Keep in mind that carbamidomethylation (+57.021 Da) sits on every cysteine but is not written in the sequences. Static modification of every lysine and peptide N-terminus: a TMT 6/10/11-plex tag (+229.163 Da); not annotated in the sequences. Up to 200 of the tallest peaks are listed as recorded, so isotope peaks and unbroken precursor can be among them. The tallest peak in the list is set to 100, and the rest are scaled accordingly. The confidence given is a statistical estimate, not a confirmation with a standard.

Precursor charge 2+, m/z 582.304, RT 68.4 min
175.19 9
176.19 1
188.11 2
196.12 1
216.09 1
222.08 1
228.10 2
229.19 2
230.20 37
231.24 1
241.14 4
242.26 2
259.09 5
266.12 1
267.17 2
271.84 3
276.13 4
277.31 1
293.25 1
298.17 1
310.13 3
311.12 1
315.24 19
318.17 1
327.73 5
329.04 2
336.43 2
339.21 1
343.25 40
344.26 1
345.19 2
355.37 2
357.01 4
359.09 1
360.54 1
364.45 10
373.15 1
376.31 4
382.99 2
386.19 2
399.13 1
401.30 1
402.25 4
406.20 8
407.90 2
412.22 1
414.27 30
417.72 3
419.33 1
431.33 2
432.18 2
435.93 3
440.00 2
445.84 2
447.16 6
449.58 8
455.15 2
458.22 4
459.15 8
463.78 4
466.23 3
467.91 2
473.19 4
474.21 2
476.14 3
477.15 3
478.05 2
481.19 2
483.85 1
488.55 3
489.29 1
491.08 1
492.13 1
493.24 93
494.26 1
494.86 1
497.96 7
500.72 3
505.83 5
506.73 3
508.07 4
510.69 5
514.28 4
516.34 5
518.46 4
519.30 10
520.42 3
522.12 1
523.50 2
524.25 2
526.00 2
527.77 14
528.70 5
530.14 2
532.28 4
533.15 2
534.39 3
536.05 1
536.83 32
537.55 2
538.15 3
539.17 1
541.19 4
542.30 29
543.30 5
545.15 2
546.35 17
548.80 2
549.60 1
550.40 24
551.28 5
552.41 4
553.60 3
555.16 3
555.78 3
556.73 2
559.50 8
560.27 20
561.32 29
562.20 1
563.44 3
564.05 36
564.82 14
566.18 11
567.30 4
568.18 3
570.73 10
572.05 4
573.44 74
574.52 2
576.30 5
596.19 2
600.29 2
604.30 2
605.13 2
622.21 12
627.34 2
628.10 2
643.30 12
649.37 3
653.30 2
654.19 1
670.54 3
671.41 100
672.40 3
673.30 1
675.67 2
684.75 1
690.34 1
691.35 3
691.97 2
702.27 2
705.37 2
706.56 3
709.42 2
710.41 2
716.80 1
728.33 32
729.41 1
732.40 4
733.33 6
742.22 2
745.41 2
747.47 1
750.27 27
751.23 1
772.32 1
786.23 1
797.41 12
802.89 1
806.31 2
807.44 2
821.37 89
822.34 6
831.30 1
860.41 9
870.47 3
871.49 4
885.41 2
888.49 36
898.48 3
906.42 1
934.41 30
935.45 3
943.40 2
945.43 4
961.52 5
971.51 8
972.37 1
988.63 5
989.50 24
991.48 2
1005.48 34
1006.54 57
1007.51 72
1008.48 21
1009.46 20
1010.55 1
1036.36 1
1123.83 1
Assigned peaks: y1 at 175.19; y2-NH3 at 259.09; y2 at 276.13; a1 at 315.24; b1 at 343.25; b2 at 414.27; y4 at 493.24; y4 iso1 at 494.26; a3 at 514.28; b3 at 542.30; b3 iso1 at 543.30; prec-H2O++ at 573.44; y5 at 622.21; b4 at 671.41; b4 iso1 at 672.40; b5 at 728.33; b5 iso1 at 729.41; y6-NH3 at 733.33; y6 at 750.27; y6 iso1 at 751.23; y7 at 821.37; y7 iso1 at 822.34; a6 at 860.41; b6-H2O at 870.47; b6-NH3 at 871.49; b6 at 888.49; b7-H2O at 971.51; b7-H2O iso1 at 972.37; b7 at 989.50
Rank 1: LAQEGCTR, 99%
Molecular formula: C44[13C]4H83N14[15N]O16S
Cleavages seen: 7 of 7
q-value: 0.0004
Source protein: Cysteine and histidine-rich domain-containing protein 1 (Chordc1, D4A4T9)
Protein's organism: Rattus norvegicus
Measured neutral mass: 1162.593 Da
Termini: one end was not made by the enzyme
Residues whose order the peaks leave open: none

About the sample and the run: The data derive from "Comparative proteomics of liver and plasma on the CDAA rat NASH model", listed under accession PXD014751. Sample species: Rattus norvegicus. The sample: strain: Han Wistar (RjHan:WI); time: 12 weeks on diet; diet: CDAA and CSAA animals mixed in one TMT plex. Proteins were digested with trypsin. Precursors were fragmented using CID; instrument: Orbitrap Fusion Lumos. Expect fragment mass errors of up to 0.5 m/z.